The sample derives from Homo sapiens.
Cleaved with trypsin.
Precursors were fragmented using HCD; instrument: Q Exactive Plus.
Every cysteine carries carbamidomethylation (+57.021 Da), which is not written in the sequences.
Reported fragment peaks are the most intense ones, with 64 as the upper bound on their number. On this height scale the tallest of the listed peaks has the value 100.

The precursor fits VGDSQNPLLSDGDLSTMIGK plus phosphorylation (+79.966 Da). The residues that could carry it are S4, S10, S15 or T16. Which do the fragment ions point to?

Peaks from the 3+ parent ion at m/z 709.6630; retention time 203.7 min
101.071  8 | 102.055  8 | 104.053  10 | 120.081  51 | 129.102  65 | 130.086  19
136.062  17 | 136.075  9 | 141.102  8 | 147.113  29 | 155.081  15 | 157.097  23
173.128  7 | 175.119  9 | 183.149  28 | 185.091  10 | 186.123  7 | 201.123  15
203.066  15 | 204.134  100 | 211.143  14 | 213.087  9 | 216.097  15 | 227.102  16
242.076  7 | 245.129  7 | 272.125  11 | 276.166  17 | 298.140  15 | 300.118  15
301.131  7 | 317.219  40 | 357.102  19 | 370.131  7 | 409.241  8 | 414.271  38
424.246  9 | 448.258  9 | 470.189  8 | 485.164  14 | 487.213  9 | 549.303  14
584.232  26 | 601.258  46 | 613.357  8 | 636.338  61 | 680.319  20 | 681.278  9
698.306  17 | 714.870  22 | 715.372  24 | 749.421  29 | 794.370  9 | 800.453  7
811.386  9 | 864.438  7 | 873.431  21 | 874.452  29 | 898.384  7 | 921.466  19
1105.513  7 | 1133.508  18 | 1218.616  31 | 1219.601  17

The peptide is VGDSQNPLLS(+79.97)DGDLSTMIGK, with the modification on S10. With the modification on S10 there is a fit to y(6) at 636.338, y(7) at 749.421 and y(9) at 921.466; with it on S15 there is not. Putting the modification on S10 matches b(6) at 601.258, b(7) at 698.306 and b(8) at 811.386; putting it on S4 does not. Looking at y(6) at 636.338, y(7) at 749.421 and y(9) at 921.466, the match is with S10, not with T16.

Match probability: 0.99
Marked peaks: 101.071 immonium Q, 104.053 immonium M, 129.102 a(2), 130.086 y(1)-NH3, 147.113 y(1), 157.097 b(2), 173.128 internal LS-CO, 183.149 internal PL-CO, 186.123 y(2)-H2O, 201.123 internal LS, 203.066 internal DS, 204.134 y(2), 211.143 internal PL, 216.097 internal SQ, 245.129 internal MI, 272.125 b(3), 317.219 y(3), 448.258 y(4), 470.189 b(5)-NH3, 487.213 b(5), 549.303 y(5), 584.232 b(6)-NH3, 601.258 b(6), 636.338 y(6), 681.278 b(7)-NH3, 698.306 b(7), 714.870 y(14)-H3PO4(2+), 715.372 y(14)-H3PO4(2+) isotope, 749.421 y(7), 794.370 b(8)-NH3, 811.386 b(8), 864.438 y(8), 921.466 y(9), 1105.513 y(11)-H3PO4, 1218.616 y(12)-H3PO4